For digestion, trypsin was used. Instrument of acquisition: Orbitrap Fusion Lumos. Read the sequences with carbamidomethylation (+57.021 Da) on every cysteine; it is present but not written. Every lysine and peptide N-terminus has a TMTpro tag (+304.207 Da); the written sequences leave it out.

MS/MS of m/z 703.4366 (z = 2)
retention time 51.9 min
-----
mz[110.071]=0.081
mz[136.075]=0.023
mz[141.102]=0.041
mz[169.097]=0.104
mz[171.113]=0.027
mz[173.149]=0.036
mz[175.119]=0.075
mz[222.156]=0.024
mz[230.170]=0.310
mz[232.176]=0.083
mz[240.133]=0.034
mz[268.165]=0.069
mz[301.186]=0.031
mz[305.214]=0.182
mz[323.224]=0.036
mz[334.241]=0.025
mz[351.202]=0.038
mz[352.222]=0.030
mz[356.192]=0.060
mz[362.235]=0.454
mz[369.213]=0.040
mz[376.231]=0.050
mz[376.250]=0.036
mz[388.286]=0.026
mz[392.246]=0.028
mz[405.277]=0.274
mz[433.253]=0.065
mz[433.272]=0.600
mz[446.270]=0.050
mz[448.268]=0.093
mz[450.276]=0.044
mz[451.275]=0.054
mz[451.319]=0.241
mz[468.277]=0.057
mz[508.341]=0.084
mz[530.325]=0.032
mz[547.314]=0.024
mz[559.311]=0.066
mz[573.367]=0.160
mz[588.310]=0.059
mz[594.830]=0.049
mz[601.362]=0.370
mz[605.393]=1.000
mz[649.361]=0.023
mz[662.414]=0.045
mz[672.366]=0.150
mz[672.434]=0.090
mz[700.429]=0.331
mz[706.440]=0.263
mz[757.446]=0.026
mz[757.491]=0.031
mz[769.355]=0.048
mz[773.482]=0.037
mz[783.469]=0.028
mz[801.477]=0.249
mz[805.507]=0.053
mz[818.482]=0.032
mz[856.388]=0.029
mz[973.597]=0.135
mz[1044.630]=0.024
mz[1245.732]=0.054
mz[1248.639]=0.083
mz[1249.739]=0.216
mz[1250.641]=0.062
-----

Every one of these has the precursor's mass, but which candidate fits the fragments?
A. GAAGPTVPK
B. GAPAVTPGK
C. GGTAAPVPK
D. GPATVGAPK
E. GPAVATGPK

Option B: GAPAVTPGK. Matches (b and y ions) = 5 for A, 13 for B, 3 for C, 4 for D and 8 for E.

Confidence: 0.99
Ion assignments: 451.319 = y1, 508.341 = y2, 605.393 = y3, 706.440 = y4, 805.507 = y5, 973.597 = y7, 1044.630 = y8, 362.235 = b1, 433.272 = b2, 530.325 = b3, 601.362 = b4, 700.429 = b5, 801.477 = b6, 783.469 = b6-H2O, 334.241 = a1, 405.277 = a2, 573.367 = a4, 672.434 = a5, 773.482 = a6, 141.102 = internal AP-CO, 169.097 = internal AP, 171.113 = internal AV, 240.133 = internal APA, 268.165 = internal PAV, 369.213 = internal PAVT, 305.214 = intact tag